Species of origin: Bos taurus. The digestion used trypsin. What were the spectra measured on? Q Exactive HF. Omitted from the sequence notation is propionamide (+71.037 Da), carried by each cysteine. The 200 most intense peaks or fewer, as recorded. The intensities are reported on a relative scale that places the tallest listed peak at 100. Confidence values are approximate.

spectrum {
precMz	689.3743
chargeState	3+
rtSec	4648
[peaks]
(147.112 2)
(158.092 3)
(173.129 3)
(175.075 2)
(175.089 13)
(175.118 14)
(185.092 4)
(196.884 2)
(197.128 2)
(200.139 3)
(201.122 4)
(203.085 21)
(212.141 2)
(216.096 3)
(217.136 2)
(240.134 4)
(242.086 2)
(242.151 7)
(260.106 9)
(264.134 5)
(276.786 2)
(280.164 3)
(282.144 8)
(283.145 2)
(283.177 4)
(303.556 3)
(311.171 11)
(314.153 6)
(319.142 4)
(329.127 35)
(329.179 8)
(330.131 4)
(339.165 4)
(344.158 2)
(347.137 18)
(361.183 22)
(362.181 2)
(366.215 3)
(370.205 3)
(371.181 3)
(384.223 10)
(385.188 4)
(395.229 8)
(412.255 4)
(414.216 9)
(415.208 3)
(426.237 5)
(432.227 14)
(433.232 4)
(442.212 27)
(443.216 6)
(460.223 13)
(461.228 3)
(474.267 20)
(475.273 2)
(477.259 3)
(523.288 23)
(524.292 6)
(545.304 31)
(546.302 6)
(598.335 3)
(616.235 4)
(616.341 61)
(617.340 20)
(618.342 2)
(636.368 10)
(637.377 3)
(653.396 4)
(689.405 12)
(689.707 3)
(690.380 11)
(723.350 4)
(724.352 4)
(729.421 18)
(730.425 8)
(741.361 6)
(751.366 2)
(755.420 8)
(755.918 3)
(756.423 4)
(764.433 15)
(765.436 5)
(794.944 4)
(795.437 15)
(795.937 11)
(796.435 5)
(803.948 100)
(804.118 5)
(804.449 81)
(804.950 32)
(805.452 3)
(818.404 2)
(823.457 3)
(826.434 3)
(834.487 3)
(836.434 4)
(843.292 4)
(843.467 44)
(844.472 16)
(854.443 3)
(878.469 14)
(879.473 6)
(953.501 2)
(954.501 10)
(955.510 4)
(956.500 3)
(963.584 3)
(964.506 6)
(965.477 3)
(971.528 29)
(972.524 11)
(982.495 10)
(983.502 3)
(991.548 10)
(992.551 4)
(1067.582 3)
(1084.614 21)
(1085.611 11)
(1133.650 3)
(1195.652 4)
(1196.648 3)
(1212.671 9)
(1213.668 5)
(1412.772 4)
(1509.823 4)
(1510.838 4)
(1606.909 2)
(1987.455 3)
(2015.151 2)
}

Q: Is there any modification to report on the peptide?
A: No modifications to list.

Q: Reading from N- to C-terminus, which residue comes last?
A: That is arginine (R).

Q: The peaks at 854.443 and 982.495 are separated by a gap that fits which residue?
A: The difference is 128.052, which corresponds to glutamine (Q), residue mass 128.059.

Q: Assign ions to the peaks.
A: 803.948: y15++; 804.449: y15++ M+1; 616.341: y6; 843.467: y8; 329.127: b4-H2O; 804.950: y15++ M+2; 545.304: y5; 971.528: y9; 442.212: b5-H2O; 523.288: internal PPSLQ; 361.183: y3; 1084.614: y10; 203.085: b2; 617.340: y6 M+1; 474.267: y4; 347.137: b4; 729.421: y7; 844.472: y8 M+1; 795.437: y15-NH3++; 432.227: a5; 175.118: y1; 175.089: a2; 460.223: b5; 972.524: y9 M+1; 1085.611: y10 M+1; 311.171: internal SLQ-H2O; 795.937: y15-NH3++ M+1; 982.495: b10; 954.501: y9-NH3; 636.368: internal PPSLQL; 1212.671: y11; 260.106: b3; 395.229: internal SIPP; 730.425: y7 M+1; 282.144: internal PPS; 755.420: y14++; 329.179: internal SLQ; 242.151: internal LQ; 524.292: internal PPSLQ M+1; 443.216: b5-H2O M+1; 741.361: b8; 796.435: y15-NH3++ M+2; 1213.668: y11 M+1; 426.237: internal PSLQ; 264.134: internal PPS-H2O; 330.131: b4-H2O M+1; 1509.823: y14; 1510.838: y14 M+1; 319.142: a4; 201.122: internal SI; 185.092: internal PS; 1412.772: y13; 1195.652: y11-NH3; 433.232: a5 M+1; 794.944: y15-H2O++; 955.510: y9-NH3 M+1; 723.350: b8-H2O; 836.434: b9-H2O; 756.423: y14++ M+2; 216.096: internal AGS; 826.434: y8-NH3; 461.228: b5 M+1; 983.502: b10 M+1; 1196.648: y11-NH3 M+1; 1067.582: y10-NH3; 637.377: internal PPSLQL M+1; 805.452: y15++ M+3; 755.918: y14++ M+1; 598.335: y6-H2O; 965.477: b10-NH3; 854.443: b9; 173.129: internal SI-CO; 370.205: internal QLQ; 477.259: y9-H2O++; 158.092: y1-NH3; 475.273: y4 M+1; 344.158: y3-NH3; 618.342: y6 M+2; 283.145: internal PPS M+1

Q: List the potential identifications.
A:
- MAGSIPPSLQLQNLAALGER | 99%